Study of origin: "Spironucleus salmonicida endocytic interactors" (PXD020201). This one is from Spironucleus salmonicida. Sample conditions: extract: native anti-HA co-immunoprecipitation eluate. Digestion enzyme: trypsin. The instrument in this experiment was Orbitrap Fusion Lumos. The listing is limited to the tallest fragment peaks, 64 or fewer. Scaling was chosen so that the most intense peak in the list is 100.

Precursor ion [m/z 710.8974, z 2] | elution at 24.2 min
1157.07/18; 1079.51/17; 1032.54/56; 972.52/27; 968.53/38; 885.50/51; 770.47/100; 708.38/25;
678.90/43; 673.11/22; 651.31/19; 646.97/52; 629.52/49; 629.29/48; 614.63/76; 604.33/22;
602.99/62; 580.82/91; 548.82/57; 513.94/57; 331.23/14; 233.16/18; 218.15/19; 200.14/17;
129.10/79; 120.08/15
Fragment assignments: 218.15 is y2, 331.23 is y3, 770.47 is y7, 885.50 is y8, 1032.54 is y9, 580.82 is y10^2, 651.31 is b5, 129.10 is y1-H2O, 200.14 is y2-H2O, 968.53 is y9-CH4SO, 548.82 is y10-CH4SO^2, 233.16 is a2, 678.90 is prec-CH4SO^2, 120.08 is imm. F
Ranked matches:
* LFKM[Oxidation]DPTLQLAK (0.99)
Mods: oxidation on M4; Elemental formula: C65H109N15O18S; Calculated monoisotopic mass: 1419.7796 Da; Matched intensity: 57%; Bond coverage: 6 of 11; Protein: Beta adaptin (SS50377_16525, V6LGQ5); Residues: 519-530; Taxon: Spironucleus salmonicida; Neutral mass: 1419.780 Da